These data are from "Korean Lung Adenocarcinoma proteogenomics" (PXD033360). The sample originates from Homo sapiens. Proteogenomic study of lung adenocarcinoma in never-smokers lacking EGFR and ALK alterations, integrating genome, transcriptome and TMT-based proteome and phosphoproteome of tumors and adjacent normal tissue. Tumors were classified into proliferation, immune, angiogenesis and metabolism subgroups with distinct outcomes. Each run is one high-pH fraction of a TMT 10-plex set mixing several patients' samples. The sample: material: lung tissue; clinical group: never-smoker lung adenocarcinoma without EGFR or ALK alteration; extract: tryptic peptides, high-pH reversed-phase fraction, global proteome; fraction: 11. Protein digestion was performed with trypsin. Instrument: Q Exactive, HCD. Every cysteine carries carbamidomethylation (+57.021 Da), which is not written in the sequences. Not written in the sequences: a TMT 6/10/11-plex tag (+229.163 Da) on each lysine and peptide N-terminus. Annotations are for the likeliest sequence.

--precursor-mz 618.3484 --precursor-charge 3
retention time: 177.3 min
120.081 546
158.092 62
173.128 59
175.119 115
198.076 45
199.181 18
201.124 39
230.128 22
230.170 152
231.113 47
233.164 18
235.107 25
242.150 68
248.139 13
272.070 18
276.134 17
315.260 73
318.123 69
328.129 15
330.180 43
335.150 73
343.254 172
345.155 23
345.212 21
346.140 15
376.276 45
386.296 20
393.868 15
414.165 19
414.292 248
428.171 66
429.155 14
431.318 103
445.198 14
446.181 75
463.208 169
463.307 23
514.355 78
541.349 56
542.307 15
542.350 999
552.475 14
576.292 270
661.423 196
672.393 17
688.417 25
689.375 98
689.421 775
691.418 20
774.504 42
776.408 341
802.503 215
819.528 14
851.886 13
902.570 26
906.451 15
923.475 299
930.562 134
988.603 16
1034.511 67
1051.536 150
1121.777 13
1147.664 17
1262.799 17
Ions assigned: 120.081 = immonium F, 158.092 = y1-NH3, 173.128 = internal SL-CO, 175.119 = y1, 201.124 = internal SL, 230.170 = tag ion, 235.107 = internal FS, 242.150 = internal LQ, 248.139 = internal QF-CO, 276.134 = internal QF, 315.260 = a1, 318.123 = y2-NH3, 335.150 = y2, 343.254 = b1, 386.296 = a2, 414.292 = b2, 445.198 = y3-H2O, 446.181 = y3-NH3, 463.208 = y3, 514.355 = a3, 542.350 = b3, 576.292 = y4, 661.423 = a4, 672.393 = b4-NH3, 689.375 = y5, 689.421 = b4, 774.504 = a5, 776.408 = y6, 802.503 = b5, 902.570 = a6, 906.451 = y7-NH3, 923.475 = y7, 930.562 = b6, 1034.511 = y8-NH3, 1051.536 = y8
Suggested sequence: IAQFLQFSLIQCR (prob. 99%)
Elemental formula: C82[13C]4H138N21[15N]O21S | Matched intensity: 88% | Bond coverage: 12 of 12 | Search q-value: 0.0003 | Residues whose order the peaks leave open: none